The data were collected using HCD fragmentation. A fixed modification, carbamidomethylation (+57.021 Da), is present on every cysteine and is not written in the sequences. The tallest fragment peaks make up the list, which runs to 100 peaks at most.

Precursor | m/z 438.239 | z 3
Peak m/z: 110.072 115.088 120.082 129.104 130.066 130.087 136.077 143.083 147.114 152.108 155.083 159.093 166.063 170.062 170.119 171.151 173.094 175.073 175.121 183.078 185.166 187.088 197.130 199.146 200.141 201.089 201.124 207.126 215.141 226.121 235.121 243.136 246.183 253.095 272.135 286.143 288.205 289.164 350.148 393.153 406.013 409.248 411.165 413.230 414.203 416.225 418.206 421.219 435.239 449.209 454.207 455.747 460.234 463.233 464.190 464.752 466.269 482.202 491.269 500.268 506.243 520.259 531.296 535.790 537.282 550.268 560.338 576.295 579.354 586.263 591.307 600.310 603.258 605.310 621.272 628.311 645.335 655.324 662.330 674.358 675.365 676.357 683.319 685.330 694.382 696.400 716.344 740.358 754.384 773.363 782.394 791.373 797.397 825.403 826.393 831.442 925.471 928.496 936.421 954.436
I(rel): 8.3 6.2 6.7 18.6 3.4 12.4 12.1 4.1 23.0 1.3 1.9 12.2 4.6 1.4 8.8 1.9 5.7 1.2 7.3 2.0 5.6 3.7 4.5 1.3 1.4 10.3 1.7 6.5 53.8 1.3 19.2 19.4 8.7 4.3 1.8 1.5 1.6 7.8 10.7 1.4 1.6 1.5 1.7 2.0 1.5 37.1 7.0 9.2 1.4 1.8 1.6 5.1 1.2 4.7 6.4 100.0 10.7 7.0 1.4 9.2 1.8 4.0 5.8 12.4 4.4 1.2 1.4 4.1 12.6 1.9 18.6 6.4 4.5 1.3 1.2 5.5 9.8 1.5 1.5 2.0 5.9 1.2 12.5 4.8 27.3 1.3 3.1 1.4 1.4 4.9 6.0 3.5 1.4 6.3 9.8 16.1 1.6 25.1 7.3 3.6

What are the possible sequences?
LEAAPHDIGYVK - 0.99

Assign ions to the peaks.
147.114 [y(1)], 246.183 [y(2)], 409.248 [y(3)], 466.269 [y(4)], 579.354 [y(5)], 694.382 [y(6)], 831.442 [y(7)], 416.225 [y(7)^2], 928.496 [y(8)], 464.752 [y(8)^2], 500.268 [y(9)^2], 535.790 [y(10)^2], 600.310 [y(11)^2], 243.136 [b(2)], 129.104 [y(1)-H2O], 130.087 [y(1)-NH3], 455.747 [y(8)-H2O^2], 491.269 [y(9)-H2O^2], 591.307 [y(11)-H2O^2], 716.344 [b(7)-H2O], 215.141 [a(2)], 115.088 [int AA-CO], 143.083 [int AA], 173.094 [int EA-CO], 183.078 [int EA-H2O], 201.089 [int EA], 207.126 [int PH-CO], 235.121 [int PH], 253.095 [int HD], 286.143 [int DIG], 350.148 [int PHD], 449.209 [int DIGY], 463.233 [int PHDI], 520.259 [int PHDIG], 683.319 [int PHDIGY], 110.072 [imm H], 136.077 [imm Y]

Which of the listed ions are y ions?
y1, y2, y3, y4, y5, y6, y7, y8, y9, y10 and y11.